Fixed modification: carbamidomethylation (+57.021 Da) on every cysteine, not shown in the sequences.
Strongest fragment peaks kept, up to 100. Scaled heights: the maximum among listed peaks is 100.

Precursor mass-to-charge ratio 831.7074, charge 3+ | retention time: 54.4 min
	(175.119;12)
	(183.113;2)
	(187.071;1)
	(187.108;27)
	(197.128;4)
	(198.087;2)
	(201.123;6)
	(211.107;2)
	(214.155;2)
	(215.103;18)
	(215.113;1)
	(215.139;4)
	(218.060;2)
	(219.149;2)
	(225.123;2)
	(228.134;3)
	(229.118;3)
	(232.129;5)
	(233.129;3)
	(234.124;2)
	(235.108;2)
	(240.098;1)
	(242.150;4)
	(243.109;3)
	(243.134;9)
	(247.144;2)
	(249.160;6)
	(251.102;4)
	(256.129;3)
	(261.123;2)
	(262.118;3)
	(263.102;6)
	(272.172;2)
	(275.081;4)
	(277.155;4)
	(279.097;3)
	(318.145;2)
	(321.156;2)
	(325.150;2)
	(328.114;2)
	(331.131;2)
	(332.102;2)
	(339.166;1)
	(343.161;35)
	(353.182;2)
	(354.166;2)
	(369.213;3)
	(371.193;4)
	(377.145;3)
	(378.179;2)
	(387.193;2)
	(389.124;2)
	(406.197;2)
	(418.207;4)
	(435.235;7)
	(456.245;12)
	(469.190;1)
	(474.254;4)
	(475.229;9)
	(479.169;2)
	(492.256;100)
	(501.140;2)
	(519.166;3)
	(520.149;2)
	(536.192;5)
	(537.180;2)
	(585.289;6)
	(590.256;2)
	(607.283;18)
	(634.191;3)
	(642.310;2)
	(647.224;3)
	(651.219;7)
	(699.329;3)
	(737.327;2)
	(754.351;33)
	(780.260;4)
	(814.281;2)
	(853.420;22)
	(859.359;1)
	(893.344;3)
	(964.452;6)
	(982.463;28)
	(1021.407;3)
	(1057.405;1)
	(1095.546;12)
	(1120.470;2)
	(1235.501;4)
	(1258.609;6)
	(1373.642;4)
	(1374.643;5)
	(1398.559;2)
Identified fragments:
m/z 175.119: y1+
m/z 187.071: internal-EG
m/z 187.108: a2+
m/z 201.123: internal-EV-CO
m/z 211.107: internal-EV-H2O
m/z 214.155: internal-QL-CO
m/z 215.103: b2+
m/z 215.139: internal-LE-CO
m/z 218.060: internal-GC
m/z 219.149: internal-VF-CO
m/z 225.123: internal-LE-H2O
m/z 228.134: internal-VQ
m/z 229.118: internal-EV
m/z 233.129: internal-PY-CO
m/z 234.124: internal-NF-CO
m/z 235.108: internal-FD-CO
m/z 242.150: internal-QL
m/z 243.134: internal-LE
m/z 247.144: internal-VF
m/z 249.160: internal-YI-CO
m/z 251.102: internal-DY-CO
m/z 261.123: internal-PY
m/z 262.118: internal-NF
m/z 263.102: internal-FD
m/z 275.081: internal-CN
m/z 277.155: internal-YI
m/z 279.097: internal-DY
m/z 318.145: internal-GPY
m/z 321.156: y2-NH3+
m/z 325.150: b3-H2O+
m/z 332.102: internal-GCN
m/z 343.161: b3+
m/z 353.182: internal-QLE-H2O
m/z 371.193: internal-QLE
m/z 377.145: internal-NFD
m/z 389.124: internal-GGCN
m/z 406.197: internal-YIE
m/z 418.207: y3-NH3+
m/z 435.235: y3+
m/z 456.245: b4+
m/z 475.229: y4-NH3+
m/z 479.169: internal-GCNF
m/z 492.256: y4+
m/z 537.180: internal-CNFD
m/z 585.289: b5+
m/z 590.256: y5-NH3+
m/z 607.283: y5+
m/z 642.310: b6+
m/z 699.329: b7+
m/z 737.327: y6-NH3+
m/z 754.351: y6+
m/z 853.420: y7+
m/z 859.359: b8+
m/z 964.452: y8-H2O+
m/z 982.463: y8+
m/z 1095.546: y9+
m/z 1120.470: b10+
m/z 1235.501: b11+
m/z 1258.609: y10+
m/z 1373.642: y11+
m/z 1374.643: y11+ iso1
m/z 1398.559: b12+
Best candidate: DVQLEGGCNFDYIEVFDGPYR
Est. probability: 99%
Elemental formula: C111H157N27O37S
Precursor mass error: +2.0 ppm
Matched intensity: 86%
Cleavages seen: 17 of 20
Neutral mass: 2492.100 Da
Stretches of unproven order: D1-V2, N9-F10, P19-Y20

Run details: enzyme=trypsin. Instrument used: Q Exactive. Fragmentation used: HCD.